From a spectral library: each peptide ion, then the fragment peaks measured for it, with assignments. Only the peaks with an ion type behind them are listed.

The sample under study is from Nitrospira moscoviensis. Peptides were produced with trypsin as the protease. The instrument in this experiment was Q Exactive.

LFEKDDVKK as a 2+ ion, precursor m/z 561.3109
84.081 73 imm. K-NH3; 86.097 67 imm. L/I; 102.055 6 imm. E; 120.080 50 imm. F; 129.102 100 y1-H2O+; 130.086 30 y1-NH3+;
147.112 57 y1+; 233.164 60 a2+; 261.158 17 b2+; 275.206 12 y2+; 343.196 27 DVK internal; 374.272 11 y3+;
504.772 14 y8++; 604.319 8 y5+; 732.423 16 y6+; 748.355 7 b6+; 861.452 15 y7+
Probability: 99%

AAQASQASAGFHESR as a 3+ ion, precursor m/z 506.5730
110.071 33 imm. H; 112.087 15 imm. R-NH3; 115.086 100 a2+; 120.080 37 imm. F; 129.065 18 AG internal; 131.081 21 AS-CO internal;
143.081 72 b2+; 159.076 17 AS internal; 172.107 11 AQ-CO internal; 175.118 40 y1+; 198.086 17 SQ-H2O internal; 200.102 41 AQ internal;
216.096 60 SQ internal; 262.149 60 y2+; 264.629 36 y4++; 269.123 28 QAS-H2O internal; 271.138 46 b3+; 287.134 39 QAS internal;
366.672 18 y6++; 391.192 37 y3+; 402.191 24 y7++; 445.704 22 y8++; 481.222 34 y9++; 528.248 53 y4+;
536.740 41 y10-NH3++; 675.316 17 y5+; 732.341 75 y6+; 803.369 42 y7+; 890.406 63 y8+; 961.443 90 y9+
Probability: 99%

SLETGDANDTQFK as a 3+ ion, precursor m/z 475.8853
101.071 6 imm. Q; 102.055 12 imm. E; 120.080 16 imm. F; 129.102 15 y1-H2O+; 130.085 11 y1-NH3+; 147.112 18 y1+;
173.127 100 a2+; 183.111 2 b2-H2O+; 201.122 32 b2+; 244.092 3 GDA internal; 274.101 6 TGD internal; 294.179 22 y2+;
313.112 10 NDT-H2O internal; 327.129 4 DTQ-H2O internal; 330.164 5 b3+; 331.125 3 NDT internal; 345.138 3 DTQ internal; 377.181 2 TQF internal;
403.143 4 ETGD internal; 404.226 5 y3-H2O+; 405.211 11 y3-NH3+; 422.235 3 y3+; 431.211 2 b4+; 470.223 2 b5-H2O+;
523.283 13 y4+; 585.242 2 b6-H2O+; 603.259 3 b6+; 620.300 2 y5-H2O+; 638.310 11 y5+; 752.346 5 y6+;
806.359 4 y7-NH3+
Probability: 99%

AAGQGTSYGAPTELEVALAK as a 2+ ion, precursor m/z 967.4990
136.076 15 imm. Y; 141.066 7 GT-H2O internal; 143.082 57 b2+; 147.113 20 y1+; 159.076 7 GT internal; 171.112 10 VA internal;
181.097 6 PT-H2O internal; 186.088 47 GQ internal; 199.108 10 PT internal; 200.103 19 b3+; 218.150 34 y2+; 226.119 7 GAP internal;
243.110 10 GQG internal; 243.134 6 EL internal; 257.125 26 AGQ internal; 269.126 18 QGT-H2O internal; 287.136 9 QGT internal; 308.127 7 SYG internal;
311.137 13 b4-NH3+; 314.147 12 AGQG internal; 331.235 21 y3+; 367.169 8 b5-H2O+; 368.158 10 b5-NH3+; 385.186 8 b5+;
402.272 51 y4+; 413.242 9 LEVA internal; 441.237 28 PTEL internal; 468.220 19 b6-H2O+; 501.341 38 y5+; 555.257 10 b7-H2O+;
570.279 54 PTELE internal; 630.386 22 y6+; 669.348 30 PTELEV internal; 718.324 7 b8-H2O+; 743.475 15 y7+; 846.381 11 b10-H2O+;
864.394 9 b10+; 872.509 8 y8+; 1070.611 100 y10+; 1141.649 14 y11+; 1198.674 57 y12+; 1361.725 22 y13+;
1448.765 23 y14+; 1606.828 15 y16+
Probability: 99%

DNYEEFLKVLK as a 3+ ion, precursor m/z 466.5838
102.056 14 imm. E; 120.081 48 imm. F; 129.103 100 y1-H2O+; 130.087 38 y1-NH3+; 136.076 79 imm. Y; 147.113 50 y1+;
202.084 13 a2+; 212.067 11 b2-H2O+; 213.051 16 b2-NH3+; 230.078 24 b2+; 242.187 15 y2-H2O+; 260.197 20 y2+;
341.256 8 y3-H2O+; 359.268 15 y3+; 374.260 6 y6++; 390.205 3 EFL internal; 422.156 3 YEE internal; 429.777 12 y7-H2O++;
454.338 3 LKVL internal; 469.351 3 y4-H2O+; 487.362 14 y4+; 488.320 5 FLKV internal; 494.298 8 y8-H2O++; 600.444 12 y5+;
747.515 11 y6+; 876.556 10 y7+
Probability: 99%